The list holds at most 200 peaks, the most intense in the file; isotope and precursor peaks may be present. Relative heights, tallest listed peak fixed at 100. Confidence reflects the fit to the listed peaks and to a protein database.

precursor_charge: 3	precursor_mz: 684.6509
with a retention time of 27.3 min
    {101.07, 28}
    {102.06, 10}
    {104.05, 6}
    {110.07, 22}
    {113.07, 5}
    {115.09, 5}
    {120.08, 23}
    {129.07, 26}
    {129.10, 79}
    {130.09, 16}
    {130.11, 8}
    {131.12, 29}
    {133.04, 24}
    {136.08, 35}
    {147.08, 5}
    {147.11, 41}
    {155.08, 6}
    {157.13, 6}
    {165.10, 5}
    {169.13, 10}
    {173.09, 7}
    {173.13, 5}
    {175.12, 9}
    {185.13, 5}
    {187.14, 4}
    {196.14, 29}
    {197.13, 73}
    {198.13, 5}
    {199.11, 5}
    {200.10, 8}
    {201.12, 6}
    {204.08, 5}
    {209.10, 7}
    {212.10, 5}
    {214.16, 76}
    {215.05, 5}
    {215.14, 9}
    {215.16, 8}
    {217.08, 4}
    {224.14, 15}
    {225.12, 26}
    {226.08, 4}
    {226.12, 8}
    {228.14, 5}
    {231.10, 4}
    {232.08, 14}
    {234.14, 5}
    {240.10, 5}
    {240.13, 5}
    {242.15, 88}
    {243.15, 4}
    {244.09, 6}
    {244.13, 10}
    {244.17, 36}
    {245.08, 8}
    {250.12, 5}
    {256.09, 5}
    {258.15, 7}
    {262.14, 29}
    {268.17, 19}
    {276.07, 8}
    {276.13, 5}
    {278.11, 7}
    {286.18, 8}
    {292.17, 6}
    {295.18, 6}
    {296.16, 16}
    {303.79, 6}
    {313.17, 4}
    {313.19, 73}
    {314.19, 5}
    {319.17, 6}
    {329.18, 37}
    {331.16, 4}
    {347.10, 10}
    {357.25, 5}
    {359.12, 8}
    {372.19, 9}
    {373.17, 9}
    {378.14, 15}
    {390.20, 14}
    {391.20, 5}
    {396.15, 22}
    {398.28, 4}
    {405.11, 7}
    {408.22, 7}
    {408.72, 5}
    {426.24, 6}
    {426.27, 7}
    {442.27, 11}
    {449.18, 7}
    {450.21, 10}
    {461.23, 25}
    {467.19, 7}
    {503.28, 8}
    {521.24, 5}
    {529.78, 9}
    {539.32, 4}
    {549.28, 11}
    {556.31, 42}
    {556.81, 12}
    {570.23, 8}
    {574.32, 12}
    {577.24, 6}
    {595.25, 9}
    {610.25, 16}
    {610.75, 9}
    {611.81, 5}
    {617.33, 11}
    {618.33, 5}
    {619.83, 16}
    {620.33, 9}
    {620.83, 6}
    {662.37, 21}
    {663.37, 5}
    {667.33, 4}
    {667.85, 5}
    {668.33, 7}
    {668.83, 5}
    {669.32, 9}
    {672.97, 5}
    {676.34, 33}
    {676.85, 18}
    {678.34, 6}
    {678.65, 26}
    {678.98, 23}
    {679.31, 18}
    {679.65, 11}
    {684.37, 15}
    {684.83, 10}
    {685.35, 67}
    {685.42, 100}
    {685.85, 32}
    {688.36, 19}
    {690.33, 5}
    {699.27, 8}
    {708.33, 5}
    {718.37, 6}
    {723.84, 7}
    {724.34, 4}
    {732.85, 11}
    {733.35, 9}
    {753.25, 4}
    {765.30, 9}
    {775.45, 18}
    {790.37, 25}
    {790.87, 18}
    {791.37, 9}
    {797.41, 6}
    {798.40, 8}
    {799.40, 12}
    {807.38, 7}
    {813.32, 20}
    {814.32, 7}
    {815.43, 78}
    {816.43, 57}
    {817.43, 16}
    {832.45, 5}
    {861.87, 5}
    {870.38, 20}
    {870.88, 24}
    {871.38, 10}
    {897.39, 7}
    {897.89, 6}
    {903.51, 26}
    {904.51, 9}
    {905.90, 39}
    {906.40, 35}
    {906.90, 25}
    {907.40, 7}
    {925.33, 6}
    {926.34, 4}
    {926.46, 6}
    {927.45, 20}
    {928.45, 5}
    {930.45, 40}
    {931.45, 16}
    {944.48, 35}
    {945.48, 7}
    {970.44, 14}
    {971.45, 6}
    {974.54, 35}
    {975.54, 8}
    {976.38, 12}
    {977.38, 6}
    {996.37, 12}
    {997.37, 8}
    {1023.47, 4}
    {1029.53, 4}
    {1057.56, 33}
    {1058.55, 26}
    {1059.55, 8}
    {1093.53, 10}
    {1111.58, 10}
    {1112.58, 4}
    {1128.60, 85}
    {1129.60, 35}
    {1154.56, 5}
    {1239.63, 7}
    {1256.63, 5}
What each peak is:
147.11 y1 +K
262.14 y2 +D
390.20 y3 +Q
503.28 y4 +L
617.33 y5 +N
718.37 y6 +T
815.43 y7 +P
408.22 y7++
930.45 y8 +D
1058.55 y9 +K
529.78 y9++
668.33 y11++ +NY
732.85 y12++ +E
790.37 y13++ +D
870.38 y14++ +C(+57.02)
905.90 y15++ +A
242.15 b2 +QI
313.19 b3 +A
129.10 y1-H2O
130.09 y1-NH3
244.13 y2-H2O
372.19 y3-H2O
373.17 y3-NH3
797.41 y7-H2O
798.40 y7-NH3
723.84 y12-H2O++
724.34 y12-NH3++
861.87 y14-NH3++
897.39 y15-NH3++
224.14 b2-H2O
225.12 b2-NH3
295.18 b3-H2O
296.16 b3-NH3
570.23 b5-H2O
699.27 b6-H2O
813.32 b7-H2O
976.38 b8-H2O
610.25 b10-H2O++
101.07 a1
214.16 a2
678.65 precursor-H2O+++
157.13 internal IA-CO
185.13 internal IA
199.11 internal PT
204.08 internal AC(+57.02)-CO
217.08 internal DE-CO
226.08 internal EN-H2O
228.14 internal NL
232.08 internal AC(+57.02)
244.09 internal EN
245.08 internal DE
250.12 internal NY-CO
276.07 internal C(+57.02)D
278.11 internal NY
292.17 internal YK
329.18 internal TNL
347.10 internal AC(+57.02)D
359.12 internal DEN
405.11 internal C(+57.02)DE
426.24 internal PTNL
521.24 internal NYKD
669.32 internal PTNLQD
102.06 Imm-E
133.04 Imm-C(cam)
136.08 Imm-Y
130.11 y1-H2O 13C
215.16 a2 13C
243.15 b2 13C
314.19 b3 13C
391.20 y3 13C
408.72 y7++ 13C
610.75 b10-H2O++ 13C
618.33 y5 13C
668.83 y11++ 13C
678.98 precursor-H2O+++ 13C
679.31 precursor-H2O+++ 13C2
679.65 precursor-H2O+++ 13C3
733.35 y12++ 13C
790.87 y13++ 13C
791.37 y13++ 13C2
814.32 b7-H2O 13C
816.43 y7 13C
817.43 y7 13C2
870.88 y14++ 13C
871.38 y14++ 13C2
906.40 y15++ 13C
906.90 y15++ 13C2
907.40 y15++ 13C3
931.45 y8 13C
977.38 b8-H2O 13C
1059.55 y9 13C
Ranked matches:
* QIAC(+57.02)DENYKDPTNLQDK	confident
Chemical formula: C85H134N24O33S
Calculated mass: 2050.9266 Da
Precursor mass error: +2.1 ppm
Intensity explained: 51%
Bond coverage: 14 of 16
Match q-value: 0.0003
Source protein: Spectrin alpha chain, non-erythrocytic 1-like (LOC116308157, A0A6P8J9G7)
Precursor neutral mass: 2050.931 Da
Termini: one end was not made by the enzyme

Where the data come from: Taxon: Actinia fragacea. Conditions of this sample: extract: SDT buffer protein extract, trypsin digest. The protease here was trypsin. MS/MS on Q Exactive HF, fragmentation by HCD.